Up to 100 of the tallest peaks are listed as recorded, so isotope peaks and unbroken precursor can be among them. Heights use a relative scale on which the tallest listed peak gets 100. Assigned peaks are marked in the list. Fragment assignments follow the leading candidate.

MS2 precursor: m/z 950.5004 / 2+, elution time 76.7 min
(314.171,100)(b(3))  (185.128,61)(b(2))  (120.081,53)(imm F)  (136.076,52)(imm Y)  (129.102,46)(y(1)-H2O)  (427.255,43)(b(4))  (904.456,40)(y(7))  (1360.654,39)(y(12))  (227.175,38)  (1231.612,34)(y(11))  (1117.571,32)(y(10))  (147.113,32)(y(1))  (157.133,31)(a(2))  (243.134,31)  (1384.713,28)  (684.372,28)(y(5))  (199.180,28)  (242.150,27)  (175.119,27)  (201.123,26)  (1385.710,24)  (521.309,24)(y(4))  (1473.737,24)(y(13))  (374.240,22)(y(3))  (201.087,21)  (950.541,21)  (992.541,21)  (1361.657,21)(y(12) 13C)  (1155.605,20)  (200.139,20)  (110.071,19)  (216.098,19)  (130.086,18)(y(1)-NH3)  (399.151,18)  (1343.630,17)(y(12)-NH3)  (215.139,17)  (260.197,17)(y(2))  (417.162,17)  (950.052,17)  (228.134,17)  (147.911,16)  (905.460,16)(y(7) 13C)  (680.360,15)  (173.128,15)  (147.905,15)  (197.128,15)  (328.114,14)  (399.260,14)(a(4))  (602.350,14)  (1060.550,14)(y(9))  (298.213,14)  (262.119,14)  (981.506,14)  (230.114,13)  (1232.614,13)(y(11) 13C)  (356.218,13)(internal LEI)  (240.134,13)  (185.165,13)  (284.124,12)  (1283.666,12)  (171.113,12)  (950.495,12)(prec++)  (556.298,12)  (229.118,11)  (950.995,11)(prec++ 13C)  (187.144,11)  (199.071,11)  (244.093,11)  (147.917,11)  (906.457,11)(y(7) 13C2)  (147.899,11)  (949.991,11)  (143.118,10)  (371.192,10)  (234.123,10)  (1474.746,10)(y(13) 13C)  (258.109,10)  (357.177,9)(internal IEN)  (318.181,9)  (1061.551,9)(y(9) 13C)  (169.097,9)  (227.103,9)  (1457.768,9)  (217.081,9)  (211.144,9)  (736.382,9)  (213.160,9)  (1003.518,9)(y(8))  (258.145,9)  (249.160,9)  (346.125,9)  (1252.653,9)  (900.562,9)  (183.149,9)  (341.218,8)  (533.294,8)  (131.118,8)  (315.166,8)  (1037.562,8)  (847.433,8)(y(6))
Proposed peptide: ALEIIENGGVGYYFNLK
Match probability: 99%
Mods: none
Chemical formula: C89H134N20O26
Matched intensity: 48%
Cleavages seen: 15 of 16
Taxon: Sulfurospirillum multivorans
Order taken from the database: A1-L2

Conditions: Organisms in this study: Sulfurospirillum multivorans and Sulfurospirillum cavolei NBRC 109482. Cells lysed by bead mill; crude extract run briefly into SDS gel, band excised, reduced, alkylated, trypsin digested, ZipTip desalted; nano-LC C18 90 min gradient, Orbitrap Fusion DDA with HCD. The sample: material: cells; extract: crude extract, short SDS gel cleanup. The digesting enzyme was trypsin. Precursors were fragmented using HCD; instrument: Orbitrap Fusion.